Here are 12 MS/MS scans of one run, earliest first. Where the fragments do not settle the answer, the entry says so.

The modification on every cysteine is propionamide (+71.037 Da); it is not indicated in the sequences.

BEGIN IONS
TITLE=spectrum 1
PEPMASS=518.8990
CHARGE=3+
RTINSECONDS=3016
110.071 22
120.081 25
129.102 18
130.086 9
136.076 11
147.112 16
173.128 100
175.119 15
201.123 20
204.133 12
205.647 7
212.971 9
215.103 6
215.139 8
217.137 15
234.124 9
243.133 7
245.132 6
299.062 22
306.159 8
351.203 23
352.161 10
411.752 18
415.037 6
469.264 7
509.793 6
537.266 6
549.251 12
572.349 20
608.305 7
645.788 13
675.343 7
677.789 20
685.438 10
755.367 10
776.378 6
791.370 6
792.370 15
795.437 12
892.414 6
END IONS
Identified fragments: 173.128 a2; 120.081 imm. F; 351.203 y3; 110.071 imm. H; 677.789 y12^2; 201.123 b2; 129.102 y1-H2O; 147.112 y1; 645.788 y12-CH4SO^2; 204.133 y2; 755.367 y7; 130.086 y1-NH3; 608.305 y6; 892.414 y8; 537.266 y5
Best hit: SLAM(ox)N(deam)EHFAADFGK
Confidence: fairly high
Also possible: none

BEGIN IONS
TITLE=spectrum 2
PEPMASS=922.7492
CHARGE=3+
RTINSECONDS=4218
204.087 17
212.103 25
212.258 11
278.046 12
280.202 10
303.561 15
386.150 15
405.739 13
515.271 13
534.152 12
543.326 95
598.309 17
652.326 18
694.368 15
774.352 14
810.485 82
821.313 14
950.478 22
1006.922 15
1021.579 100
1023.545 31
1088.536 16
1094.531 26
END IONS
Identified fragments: 1021.579 y10; 543.326 y5; 810.485 y8; 212.103 internal PN; 386.150 internal CPN
Best hit: WDGETAICDDGATYCPNPGIPLGTR at M+2
Confidence: low
Also possible: none

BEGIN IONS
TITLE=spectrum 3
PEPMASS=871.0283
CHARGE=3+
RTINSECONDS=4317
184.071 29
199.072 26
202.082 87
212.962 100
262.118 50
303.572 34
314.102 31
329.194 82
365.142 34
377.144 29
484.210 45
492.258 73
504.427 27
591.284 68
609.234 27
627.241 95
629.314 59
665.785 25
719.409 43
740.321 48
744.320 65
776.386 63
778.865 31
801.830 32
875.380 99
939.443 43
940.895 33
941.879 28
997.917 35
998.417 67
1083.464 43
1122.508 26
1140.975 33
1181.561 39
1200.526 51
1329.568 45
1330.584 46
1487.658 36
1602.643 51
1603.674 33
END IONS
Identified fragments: 875.380 y14^2; 202.082 b2; 329.194 y3; 492.258 y4; 998.417 y16^2; 744.320 y12^2; 776.386 y6; 629.314 y5; 1602.643 y13; 1200.526 y9; 1329.568 y10; 939.443 y7; 1083.464 y18^2; 1487.658 y12; 1140.975 y19^2; 940.895 y15^2; 801.830 y13^2; 314.102 b3-NH3; 184.071 b2-H2O
Best hit: NSEDGLN(deam)MFDGTESCYFHYGPR
Confidence: low
Also possible: NSEDGLNMFDGTESCYFHYGPR at M+1 - low
Either deamidation, or the instrument picked a heavier isotope.

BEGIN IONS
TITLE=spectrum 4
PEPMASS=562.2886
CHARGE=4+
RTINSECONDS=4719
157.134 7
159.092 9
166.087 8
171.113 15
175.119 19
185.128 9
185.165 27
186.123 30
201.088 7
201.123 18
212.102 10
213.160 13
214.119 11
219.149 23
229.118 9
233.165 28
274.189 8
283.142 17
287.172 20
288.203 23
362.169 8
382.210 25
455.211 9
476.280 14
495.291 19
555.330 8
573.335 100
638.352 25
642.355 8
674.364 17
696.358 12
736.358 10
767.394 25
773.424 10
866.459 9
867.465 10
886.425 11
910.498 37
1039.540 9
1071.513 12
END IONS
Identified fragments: 573.335 y5; 382.210 b4; 287.172 y5^2; 175.119 y1; 495.291 b5; 283.142 b3; 476.280 y4; 1071.513 b10; 886.425 b8; 212.102 b2; 642.355 b6; 555.330 y5-H2O; 274.189 y2
Best hit: NPAVIFEDANLAECIPTTVR at M+2
Confidence: fairly high
Also possible: none

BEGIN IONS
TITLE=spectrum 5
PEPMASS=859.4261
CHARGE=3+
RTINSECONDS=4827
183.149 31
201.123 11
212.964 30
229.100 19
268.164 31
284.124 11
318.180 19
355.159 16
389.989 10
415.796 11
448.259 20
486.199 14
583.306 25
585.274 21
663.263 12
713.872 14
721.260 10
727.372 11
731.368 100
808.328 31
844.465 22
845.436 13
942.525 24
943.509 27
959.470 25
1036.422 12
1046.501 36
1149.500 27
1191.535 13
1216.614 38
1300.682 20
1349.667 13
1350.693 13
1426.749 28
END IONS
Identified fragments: 731.368 y7; 1216.614 y12; 1046.501 y10; 808.328 b6; 268.164 internal PIG; 1426.749 y14; 1149.500 b9; 583.306 internal PIGLSD; 959.470 y9; 844.465 y8; 448.259 y4; 229.100 internal PM; 355.159 internal PGEA; 486.199 internal PGEAM; 713.872 y14^2; 1036.422 b8; 201.123 internal LS; 284.124 internal PGE
Best hit: VYCENQPMLPIGLSDIPGEAMVK at M+1
Confidence: fairly high
Also possible: none

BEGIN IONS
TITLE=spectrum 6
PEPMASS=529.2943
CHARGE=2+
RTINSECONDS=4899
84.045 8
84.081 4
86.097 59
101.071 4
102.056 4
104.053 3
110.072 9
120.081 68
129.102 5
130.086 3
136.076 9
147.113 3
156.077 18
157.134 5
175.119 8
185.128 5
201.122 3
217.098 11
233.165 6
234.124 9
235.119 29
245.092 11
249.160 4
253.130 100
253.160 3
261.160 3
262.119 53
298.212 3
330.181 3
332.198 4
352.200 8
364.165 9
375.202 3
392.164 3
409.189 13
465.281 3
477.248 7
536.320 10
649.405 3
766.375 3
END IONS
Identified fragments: 253.130 y2; 120.081 imm. F; 86.097 imm. L/I; 262.119 b2; 235.119 y2-H2O; 156.077 y1; 409.189 b3; 245.092 b2-NH3; 536.320 y5; 234.124 a2; 110.072 imm. H; 352.200 y3; 233.165 internal FL-CO; 185.128 internal LA; 157.134 internal LA-CO; 332.198 internal FLA; 465.281 y4; 261.160 internal FL; 298.212 internal LAL; 375.202 internal NFL; 392.164 b3-NH3; 649.405 y6
Best hit: FNFLALVPH
Confidence: high
Also possible: none

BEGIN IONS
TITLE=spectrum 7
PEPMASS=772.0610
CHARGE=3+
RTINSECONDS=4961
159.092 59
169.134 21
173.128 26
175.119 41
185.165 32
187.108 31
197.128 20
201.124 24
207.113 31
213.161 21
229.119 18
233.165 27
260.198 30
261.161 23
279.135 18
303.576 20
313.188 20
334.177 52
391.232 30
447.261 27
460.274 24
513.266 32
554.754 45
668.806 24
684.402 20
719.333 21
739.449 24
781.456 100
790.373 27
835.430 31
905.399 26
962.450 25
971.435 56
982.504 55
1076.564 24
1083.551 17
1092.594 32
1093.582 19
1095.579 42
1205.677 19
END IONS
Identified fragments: 159.092 imm. W; 971.435 b7; 554.754 b8^2; 1092.594 y10; 260.198 y2; 668.806 b10^2; 719.333 b11^2; 1205.677 y11
Best hit: CERPEWVHIDTTPFASLLK at M+1
Confidence: fairly high
Also possible: none

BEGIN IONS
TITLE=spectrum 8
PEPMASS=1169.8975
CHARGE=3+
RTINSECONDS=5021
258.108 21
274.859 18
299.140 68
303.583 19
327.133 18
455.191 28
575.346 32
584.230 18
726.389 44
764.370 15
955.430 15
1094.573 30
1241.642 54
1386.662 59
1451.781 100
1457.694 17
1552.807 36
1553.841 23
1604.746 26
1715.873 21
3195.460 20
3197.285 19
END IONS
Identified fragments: 1451.781 y12; 299.140 a2; 1241.642 y10; 726.389 y12^2; 1552.807 y13; 575.346 y5; 1094.573 y9; 455.191 b3; 258.108 internal QE; 1715.873 y14; 584.230 b4; 327.133 b2
Best hit: YYQEFEDTEENKLTYTPIFNEYISLVEK at M+2
Confidence: fairly high
Also possible: none

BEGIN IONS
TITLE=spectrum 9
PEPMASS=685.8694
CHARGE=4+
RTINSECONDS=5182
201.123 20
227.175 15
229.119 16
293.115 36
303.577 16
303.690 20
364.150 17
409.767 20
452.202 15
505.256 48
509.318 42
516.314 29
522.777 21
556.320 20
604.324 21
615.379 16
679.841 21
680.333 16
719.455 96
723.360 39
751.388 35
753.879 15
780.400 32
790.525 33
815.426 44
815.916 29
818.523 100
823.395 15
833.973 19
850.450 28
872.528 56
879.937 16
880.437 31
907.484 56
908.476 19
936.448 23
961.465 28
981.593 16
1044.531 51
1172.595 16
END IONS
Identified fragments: 818.523 b8; 719.455 b7; 907.484 y9; 1044.531 y10; 505.256 y5; 815.426 y15^2; 509.318 b5; 723.360 y13^2; 293.115 internal YE; 751.388 y7; 790.525 a8; 880.437 y16^2 isotope; 961.465 y17^2; 850.450 y8; 604.324 y6; 522.777 y10^2; 679.841 y12^2; 201.123 internal LS; 303.690 b6^2; 409.767 b8^2; 908.476 b16-NH3^2; 364.150 internal YEA; 981.593 b9; 879.937 y16^2; 1172.595 y11; 452.202 internal WQH
Best hit: RPVGVPLVYEALSWQHGVFVGAAMR at M+1
Confidence: high
Also possible: none

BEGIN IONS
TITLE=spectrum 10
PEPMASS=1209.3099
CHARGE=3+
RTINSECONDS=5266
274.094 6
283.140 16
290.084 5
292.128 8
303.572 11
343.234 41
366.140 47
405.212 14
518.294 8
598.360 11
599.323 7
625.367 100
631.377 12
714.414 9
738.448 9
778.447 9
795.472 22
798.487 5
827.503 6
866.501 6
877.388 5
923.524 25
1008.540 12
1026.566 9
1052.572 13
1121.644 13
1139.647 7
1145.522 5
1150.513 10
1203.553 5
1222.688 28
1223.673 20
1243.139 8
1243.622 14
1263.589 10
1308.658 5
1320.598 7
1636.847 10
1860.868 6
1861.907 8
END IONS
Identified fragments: 625.367 y6; 343.234 y3; 1222.688 y13; 923.524 y10; 795.472 y8; 283.140 internal PGQ; 405.212 b3; 1121.644 b9-H2O; 1052.572 y11; 1008.540 b8-H2O; 631.377 b5; 1636.847 y17; 778.447 b6; 738.448 y7; 1026.566 b8; 292.128 internal YQ; 518.294 b4; 1243.139 y25^2; 1139.647 b9; 866.501 y9
Best hit: LYQLLFFTLPGTPVFSYGDEIGLEGAGLPGQPVK at M+2
Confidence: fairly high
Also possible: none

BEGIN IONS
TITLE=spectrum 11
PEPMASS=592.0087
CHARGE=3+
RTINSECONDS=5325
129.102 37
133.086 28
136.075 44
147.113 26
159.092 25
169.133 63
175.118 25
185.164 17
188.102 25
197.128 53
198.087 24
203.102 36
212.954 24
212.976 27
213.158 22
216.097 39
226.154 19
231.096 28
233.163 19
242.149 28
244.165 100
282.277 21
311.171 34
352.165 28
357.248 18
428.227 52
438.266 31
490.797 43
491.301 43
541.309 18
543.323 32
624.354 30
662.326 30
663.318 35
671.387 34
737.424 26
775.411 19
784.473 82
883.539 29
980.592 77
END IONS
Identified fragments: 244.165 y2; 784.473 y6; 980.592 y8; 169.133 internal PV-CO; 197.128 internal PV; 428.227 internal LQW; 491.301 y8^2 isotope; 490.797 y8^2; 216.097 b2; 129.102 y1-H2O; 663.318 b6-NH3; 671.387 y5; 311.171 b3-H2O; 543.323 y4; 438.266 internal PVLQ; 662.326 b6-H2O; 883.539 y7; 352.165 internal FGF; 242.149 internal LQ; 147.113 y1; 159.092 imm. W; 188.102 a2; 198.087 b2-H2O; 213.158 internal VL; 226.154 y2-H2O; 775.411 b7-H2O; 357.248 y3; 541.309 internal LQWL; 185.164 internal VL-CO
Best hit: NTIFGFLPVLQWLPK at M+1
Confidence: high
Also possible: none

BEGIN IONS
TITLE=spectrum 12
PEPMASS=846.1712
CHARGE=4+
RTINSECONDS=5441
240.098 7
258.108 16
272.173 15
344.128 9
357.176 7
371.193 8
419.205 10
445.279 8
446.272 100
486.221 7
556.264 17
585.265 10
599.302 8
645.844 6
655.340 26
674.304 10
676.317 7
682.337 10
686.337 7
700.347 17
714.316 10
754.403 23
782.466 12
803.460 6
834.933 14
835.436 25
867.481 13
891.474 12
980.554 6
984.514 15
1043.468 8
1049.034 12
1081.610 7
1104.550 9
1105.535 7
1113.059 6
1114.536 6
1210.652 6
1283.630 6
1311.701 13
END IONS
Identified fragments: 655.340 y5; 835.436 y14^2 isotope; 754.403 y6; 556.264 y4; 700.347 b6; 258.108 internal EQ; 272.173 y2; 984.514 y16^2; 834.933 y14^2; 867.481 y7; 1311.701 y11; 1049.034 y17^2; 891.474 y15^2; 419.205 y3; 585.265 internal PDMLQ; 714.316 internal PDMLQE; 682.337 b6-H2O; 344.128 internal PDM; 1104.550 y18-NH3^2; 599.302 b5; 1043.468 b9; 371.193 internal QEL; 1081.610 y9; 486.221 b4; 357.176 b3; 240.098 internal EQ-H2O; 1283.630 y21-H2O^2; 980.554 y8; 1210.652 y10; 1113.059 y18^2
Best hit: VEQELTPDMLQEWLDELTETLLVVHM(ox)PR at M+1
Confidence: fairly high
Also possible: none

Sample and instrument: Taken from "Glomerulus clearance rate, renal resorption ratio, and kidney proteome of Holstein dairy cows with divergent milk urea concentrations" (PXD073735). The specimen is from Bos taurus. The sample: strain: German Holstein; material: kidney cortex and medulla; medium: total mixed ration, 15% crude protein. Digestion enzyme: trypsin. Acquired on Q Exactive HF.